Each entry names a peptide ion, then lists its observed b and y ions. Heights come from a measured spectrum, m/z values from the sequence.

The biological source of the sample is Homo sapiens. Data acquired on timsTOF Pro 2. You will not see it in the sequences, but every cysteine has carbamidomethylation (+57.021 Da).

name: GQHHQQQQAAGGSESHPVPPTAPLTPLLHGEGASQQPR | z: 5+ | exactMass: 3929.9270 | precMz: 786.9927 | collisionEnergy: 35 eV
(422.694,73) b7^2+
(486.723,100) b8^2+
(522.242,84) b9^2+
(557.760,64) b10^2+
(716.322,36) b6
(745.889,41) y14^2+
(834.865,60) b16^2+
(844.381,74) b7
(850.958,77) y16^2+
(872.422,89) y8
(883.391,48) b17^2+
(886.476,11) y17^2+
(929.444,52) y9
(932.925,43) b18^2+
(972.439,45) b8
(1034.053,71) y20^2+
(1066.502,61) y10
(1116.021,52) b22^2+
(1179.587,30) y11
(1433.223,5) b28^2+

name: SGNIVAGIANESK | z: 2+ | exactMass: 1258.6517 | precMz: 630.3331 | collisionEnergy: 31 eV
(259.104,64) b3
(372.188,53) b4
(471.256,56) b5
(548.267,94) y5
(712.399,30) b8
(718.373,100) y7
(789.410,52) y8
(888.479,90) y9
(1001.563,21) y10

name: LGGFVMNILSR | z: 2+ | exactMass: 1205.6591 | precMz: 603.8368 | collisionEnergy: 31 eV
(228.134,63) b3
(375.203,56) b4
(375.235,52) y3
(474.271,63) b5
(488.319,59) y4
(602.362,100) y5
(605.312,66) b6
(719.354,62) b7
(733.403,60) y6
(832.471,45) y7
(979.539,57) y8
(1036.561,58) y9
(1093.582,49) y10

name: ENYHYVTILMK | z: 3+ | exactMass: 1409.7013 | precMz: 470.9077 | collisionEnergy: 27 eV
(278.153,100) y2
(391.237,65) y3
(544.215,47) b4
(567.285,78) b9^2+
(584.315,8) y9^2+
(605.369,39) y5
(704.438,67) y6
(907.394,50) b7